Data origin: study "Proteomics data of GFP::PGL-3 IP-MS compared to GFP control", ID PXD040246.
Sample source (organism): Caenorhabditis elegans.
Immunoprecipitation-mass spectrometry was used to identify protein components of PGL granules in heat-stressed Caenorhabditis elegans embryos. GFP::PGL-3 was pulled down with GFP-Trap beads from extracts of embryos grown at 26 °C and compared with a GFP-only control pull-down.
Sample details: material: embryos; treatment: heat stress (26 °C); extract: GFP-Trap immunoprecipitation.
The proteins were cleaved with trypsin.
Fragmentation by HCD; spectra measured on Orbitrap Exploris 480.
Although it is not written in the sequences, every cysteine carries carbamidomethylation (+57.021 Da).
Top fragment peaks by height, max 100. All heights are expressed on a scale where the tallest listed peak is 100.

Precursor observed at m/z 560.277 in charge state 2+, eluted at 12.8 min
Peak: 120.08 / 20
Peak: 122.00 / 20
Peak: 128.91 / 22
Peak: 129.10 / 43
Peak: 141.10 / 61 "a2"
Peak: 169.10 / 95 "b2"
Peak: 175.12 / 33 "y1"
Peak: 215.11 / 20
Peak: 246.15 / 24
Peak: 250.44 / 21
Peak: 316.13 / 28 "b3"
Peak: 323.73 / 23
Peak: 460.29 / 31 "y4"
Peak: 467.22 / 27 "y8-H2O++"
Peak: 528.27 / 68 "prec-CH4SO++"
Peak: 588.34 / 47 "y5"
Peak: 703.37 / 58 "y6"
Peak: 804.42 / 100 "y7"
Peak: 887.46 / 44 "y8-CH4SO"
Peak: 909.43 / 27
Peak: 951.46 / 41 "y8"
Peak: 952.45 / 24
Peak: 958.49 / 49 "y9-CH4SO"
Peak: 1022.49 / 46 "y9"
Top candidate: PAM(+15.99)TDQSVVR
Match probability: 99%
Other possibilities: nothing close
Modifications: oxidation on M3; Elemental formula: C45H78N14O17S; Calculated mass: 1118.5390 Da; Matched intensity: 75%; Backbone bonds with an ion: 7 of 9; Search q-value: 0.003; Protein: Microtubule-associated protein homolog maph-1.1 (maph-1.1, P91859); Species: Caenorhabditis elegans; Stretches of unproven order: S7-V9